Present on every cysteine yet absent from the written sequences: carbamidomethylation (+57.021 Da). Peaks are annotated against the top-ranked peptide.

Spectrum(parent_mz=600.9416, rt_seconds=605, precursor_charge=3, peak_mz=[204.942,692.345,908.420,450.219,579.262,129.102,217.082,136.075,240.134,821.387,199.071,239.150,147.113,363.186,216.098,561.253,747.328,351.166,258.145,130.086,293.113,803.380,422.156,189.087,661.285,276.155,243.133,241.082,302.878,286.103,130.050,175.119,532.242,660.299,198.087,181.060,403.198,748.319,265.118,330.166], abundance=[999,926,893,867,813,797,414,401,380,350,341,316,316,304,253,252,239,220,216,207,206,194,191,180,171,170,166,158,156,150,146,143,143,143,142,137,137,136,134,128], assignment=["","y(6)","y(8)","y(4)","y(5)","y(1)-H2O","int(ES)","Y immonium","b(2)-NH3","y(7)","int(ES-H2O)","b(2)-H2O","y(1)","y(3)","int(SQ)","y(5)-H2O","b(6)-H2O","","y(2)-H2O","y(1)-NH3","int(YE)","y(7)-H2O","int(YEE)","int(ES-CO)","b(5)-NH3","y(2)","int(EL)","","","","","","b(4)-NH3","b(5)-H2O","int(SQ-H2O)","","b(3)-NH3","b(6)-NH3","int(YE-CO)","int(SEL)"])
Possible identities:
1. QKYEESQSELESSQ(+0.98)K: 0.99
Chemical formula: C74H117N19O33
Share of listed intensity explained: 83%
Measured neutral mass: 1799.803 Da
Residues the ladder does not order: Q1-Q7

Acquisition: The sample originates from Mus musculus. Conditions of this sample: genotype: wild type; treatment: IgG control pull-down. The protease here was trypsin. The mass spectrometer used was Q Exactive, with HCD as the fragmentation method.